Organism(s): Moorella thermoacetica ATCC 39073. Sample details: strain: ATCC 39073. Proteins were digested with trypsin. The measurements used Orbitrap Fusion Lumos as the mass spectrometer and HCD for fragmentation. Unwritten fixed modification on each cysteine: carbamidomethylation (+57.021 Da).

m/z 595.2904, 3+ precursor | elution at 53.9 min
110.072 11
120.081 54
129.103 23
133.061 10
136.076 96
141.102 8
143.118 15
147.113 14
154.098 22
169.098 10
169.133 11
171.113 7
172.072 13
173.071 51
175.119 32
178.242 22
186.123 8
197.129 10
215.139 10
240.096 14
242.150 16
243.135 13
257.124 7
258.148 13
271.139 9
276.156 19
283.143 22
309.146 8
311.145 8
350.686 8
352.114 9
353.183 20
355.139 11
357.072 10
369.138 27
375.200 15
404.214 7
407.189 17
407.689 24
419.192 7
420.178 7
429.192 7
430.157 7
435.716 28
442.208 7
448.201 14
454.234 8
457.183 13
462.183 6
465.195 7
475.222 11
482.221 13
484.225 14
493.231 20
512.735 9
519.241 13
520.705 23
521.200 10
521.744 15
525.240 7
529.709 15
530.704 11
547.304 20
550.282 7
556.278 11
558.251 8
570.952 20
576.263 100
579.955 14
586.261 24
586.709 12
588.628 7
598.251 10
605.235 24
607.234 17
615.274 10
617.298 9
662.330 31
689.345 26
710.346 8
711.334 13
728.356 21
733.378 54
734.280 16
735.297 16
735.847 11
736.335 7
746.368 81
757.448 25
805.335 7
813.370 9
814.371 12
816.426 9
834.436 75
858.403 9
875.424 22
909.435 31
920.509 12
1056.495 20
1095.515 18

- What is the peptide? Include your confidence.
  GKEENGIFYGLGAGDEK
Match probability: 99%

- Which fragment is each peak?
  147.113 → y1
276.156 → y2
448.201 → y4
519.241 → y5
576.263 → y6
689.345 → y7
746.368 → y8
909.435 → y9
1056.495 → y10
186.123 → b2
558.251 → b5
615.274 → b6
728.356 → b7
875.424 → b8
1095.515 → b10
129.103 → y1-H2O
258.148 → y2-H2O
169.098 → b2-NH3
598.251 → b6-NH3
710.346 → b7-H2O
711.334 → b7-NH3
858.403 → b8-NH3
242.150 → int. LGA
430.157 → int. EENG
120.081 → imm(F)
136.076 → imm(Y)

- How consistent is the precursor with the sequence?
  A theoretical m/z of 595.2881 puts the error at +3.9 ppm.

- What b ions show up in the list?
  b2, b5, b6, b7, b8 and b10.